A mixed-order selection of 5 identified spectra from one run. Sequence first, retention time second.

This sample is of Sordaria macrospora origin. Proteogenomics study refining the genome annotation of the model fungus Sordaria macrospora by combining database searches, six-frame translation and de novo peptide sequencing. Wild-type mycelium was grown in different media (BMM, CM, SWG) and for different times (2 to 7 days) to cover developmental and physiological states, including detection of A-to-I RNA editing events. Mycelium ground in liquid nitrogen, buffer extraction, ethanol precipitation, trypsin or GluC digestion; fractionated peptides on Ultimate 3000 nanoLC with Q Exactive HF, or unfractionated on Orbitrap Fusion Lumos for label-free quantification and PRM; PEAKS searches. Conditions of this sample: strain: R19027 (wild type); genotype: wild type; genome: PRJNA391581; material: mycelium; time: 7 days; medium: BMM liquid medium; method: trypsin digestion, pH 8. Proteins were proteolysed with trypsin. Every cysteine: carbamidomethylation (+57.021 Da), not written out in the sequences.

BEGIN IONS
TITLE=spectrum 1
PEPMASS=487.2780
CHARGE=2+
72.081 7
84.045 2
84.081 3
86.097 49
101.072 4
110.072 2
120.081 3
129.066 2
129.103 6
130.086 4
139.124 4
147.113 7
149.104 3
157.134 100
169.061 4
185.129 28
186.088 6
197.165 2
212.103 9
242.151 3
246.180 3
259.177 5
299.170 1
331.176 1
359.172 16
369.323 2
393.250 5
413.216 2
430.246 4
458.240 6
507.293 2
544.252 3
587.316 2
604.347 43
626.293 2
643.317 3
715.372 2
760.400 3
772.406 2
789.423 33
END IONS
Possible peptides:
* AIGQPNFVK | very high
Annotation: 72.081 (immonium V); 84.045 (immonium Q-NH3); 84.081 (immonium K-NH3); 86.097 (immonium L/I); 101.072 (immonium Q); 120.081 (immonium F); 129.103 (y1-H2O); 130.086 (y1-NH3); 147.113 (y1); 157.134 (a2); 185.129 (b2); 186.088 (internal GQ); 212.103 (internal PN); 242.151 (b3); 246.180 (y2); 299.170 (internal IGQ); 359.172 (internal PNF); 393.250 (y3); 458.240 (internal PNFV); 507.293 (y4); 587.316 (y5-NH3); 604.347 (y5); 715.372 (y6-NH3); 772.406 (y7-NH3); 789.423 (y7)
Retention time: 27.9 min

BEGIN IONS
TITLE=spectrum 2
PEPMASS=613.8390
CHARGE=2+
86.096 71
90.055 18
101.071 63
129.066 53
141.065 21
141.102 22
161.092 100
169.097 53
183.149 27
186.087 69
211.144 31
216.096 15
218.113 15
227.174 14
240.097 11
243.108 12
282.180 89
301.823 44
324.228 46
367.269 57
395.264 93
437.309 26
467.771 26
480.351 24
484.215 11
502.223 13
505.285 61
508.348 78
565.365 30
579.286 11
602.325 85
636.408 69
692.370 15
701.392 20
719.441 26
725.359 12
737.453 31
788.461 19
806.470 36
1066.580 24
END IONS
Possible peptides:
* APIILQTSQGGAA | very high
Annotation: 86.096 (immonium L/I); 90.055 (y1); 101.071 (immonium Q); 129.066 (internal GA); 141.102 (a2); 161.092 (y2); 169.097 (b2); 183.149 (internal PI-CO); 186.087 (internal QG); 211.144 (internal PI); 216.096 (internal SQ); 218.113 (y3); 227.174 (internal II); 243.108 (internal QGG); 282.180 (b3); 324.228 (internal PII); 367.269 (a4); 395.264 (b4); 437.309 (internal PIIL); 480.351 (a5); 508.348 (b5); 565.365 (internal PIILQ); 636.408 (b6); 719.441 (b7-H2O); 737.453 (b7); 806.470 (b8-H2O); 1066.580 (b11)
Retention time: 50.5 min

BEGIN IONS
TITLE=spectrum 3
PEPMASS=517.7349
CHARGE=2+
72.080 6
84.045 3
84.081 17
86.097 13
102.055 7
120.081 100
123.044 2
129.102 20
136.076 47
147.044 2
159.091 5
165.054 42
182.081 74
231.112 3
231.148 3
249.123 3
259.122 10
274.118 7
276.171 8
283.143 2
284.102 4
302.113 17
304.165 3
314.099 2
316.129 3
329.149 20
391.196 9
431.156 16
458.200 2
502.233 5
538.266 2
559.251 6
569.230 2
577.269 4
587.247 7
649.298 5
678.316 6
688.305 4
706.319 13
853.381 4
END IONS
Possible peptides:
* FKDWEFY | high
Annotation: 84.045 (immonium E-H2O); 84.081 (immonium K-NH3); 102.055 (immonium E); 120.081 (immonium F); 136.076 (immonium Y); 159.091 (immonium W); 182.081 (y1); 274.118 (internal DW-CO); 276.171 (b2); 302.113 (internal DW); 316.129 (internal WE); 329.149 (y2); 391.196 (b3); 431.156 (internal DWE); 559.251 (internal KDWE); 577.269 (b4); 688.305 (b5-H2O); 706.319 (b5); 853.381 (b6)
Retention time: 57.6 min

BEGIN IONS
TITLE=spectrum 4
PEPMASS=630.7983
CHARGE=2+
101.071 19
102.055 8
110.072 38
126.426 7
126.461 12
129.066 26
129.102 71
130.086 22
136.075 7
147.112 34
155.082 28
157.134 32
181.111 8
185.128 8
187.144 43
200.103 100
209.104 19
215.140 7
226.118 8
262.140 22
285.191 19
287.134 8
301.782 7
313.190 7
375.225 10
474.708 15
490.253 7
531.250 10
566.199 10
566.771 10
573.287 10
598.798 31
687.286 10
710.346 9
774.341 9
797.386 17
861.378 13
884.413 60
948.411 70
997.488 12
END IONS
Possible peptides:
* GAAISSHM[Oxidation]DIDK | very high
Annotation: 101.071 (a2); 110.072 (immonium H); 129.066 (b2); 129.102 (y1-H2O); 130.086 (y1-NH3); 147.112 (y1); 157.134 (internal AI-CO); 185.128 (internal AI); 200.103 (b3); 262.140 (y2); 285.191 (a4); 313.190 (b4); 375.225 (y3); 474.708 (y8^2); 490.253 (y4); 531.250 (y9^2); 566.771 (y10^2); 573.287 (y5-CH4SO); 598.798 (prec-CH4SO^2); 710.346 (y6-CH4SO); 774.341 (y6); 861.378 (y7); 884.413 (y8-CH4SO); 948.411 (y8)
Retention time: 7.8 min

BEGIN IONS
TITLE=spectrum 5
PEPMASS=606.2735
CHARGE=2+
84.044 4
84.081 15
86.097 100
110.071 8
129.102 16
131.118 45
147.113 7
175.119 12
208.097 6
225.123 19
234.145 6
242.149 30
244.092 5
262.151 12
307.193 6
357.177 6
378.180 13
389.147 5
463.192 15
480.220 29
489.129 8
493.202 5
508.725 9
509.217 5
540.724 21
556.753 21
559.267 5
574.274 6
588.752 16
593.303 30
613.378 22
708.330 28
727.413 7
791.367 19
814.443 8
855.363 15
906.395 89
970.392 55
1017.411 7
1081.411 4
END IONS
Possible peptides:
* LQDM[Oxidation]DIW[Dioxidation]SR | high
Annotation: 84.044 (immonium Q-NH3); 86.097 (immonium L/I); 175.119 (y1); 225.123 (b2-NH3); 242.149 (b2); 244.092 (internal QD); 262.151 (y2); 357.177 (b3); 463.192 (y3-NH3); 480.220 (y3); 540.724 (y8-H2O^2); 574.274 (prec-CH4SO^2); 593.303 (y4); 708.330 (y5); 791.367 (y6-CH4SO); 855.363 (y6); 906.395 (y7-CH4SO); 970.392 (y7)
Retention time: 33.1 min